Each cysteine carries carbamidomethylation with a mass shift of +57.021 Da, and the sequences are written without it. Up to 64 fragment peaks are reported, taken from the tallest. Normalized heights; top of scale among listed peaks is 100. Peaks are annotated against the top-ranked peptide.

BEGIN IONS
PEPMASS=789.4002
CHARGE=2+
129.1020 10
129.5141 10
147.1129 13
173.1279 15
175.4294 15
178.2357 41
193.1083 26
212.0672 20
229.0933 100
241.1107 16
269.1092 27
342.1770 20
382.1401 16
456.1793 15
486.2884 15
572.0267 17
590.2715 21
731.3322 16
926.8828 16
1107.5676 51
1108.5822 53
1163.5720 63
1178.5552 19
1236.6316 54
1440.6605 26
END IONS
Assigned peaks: [(147.11, "y1 +K"), (1236.63, "y11"), (229.09, "b2 +NN"), (342.18, "b3 +I"), (129.10, "y1-H2O"), (212.07, "b2-NH3")]
Sequences that fit: {"NNIEGSNGYQQLLK": "90%"}
Mods: none; Error: +0.8 ppm; Backbone bonds with an ion: 3 of 13; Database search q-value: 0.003; Protein: Protein ecdysoneless (LOC113495814, A0A2H4WW85); Precursor neutral mass: 1576.786 Da

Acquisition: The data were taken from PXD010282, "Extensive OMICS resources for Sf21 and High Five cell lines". The study covers Spodoptera frugiperda and Trichoplusia ni. Recorded for this sample: strain: High Five; material: cells; extract: tryptic peptides, high pH reversed-phase prefractionated; method: MaxQuant Andromeda peak list, HCD FTMS. Proteins were proteolysed with trypsin. The peak lists were processed by MaxQuant, which moves fragments of known charge to their 1+ m/z.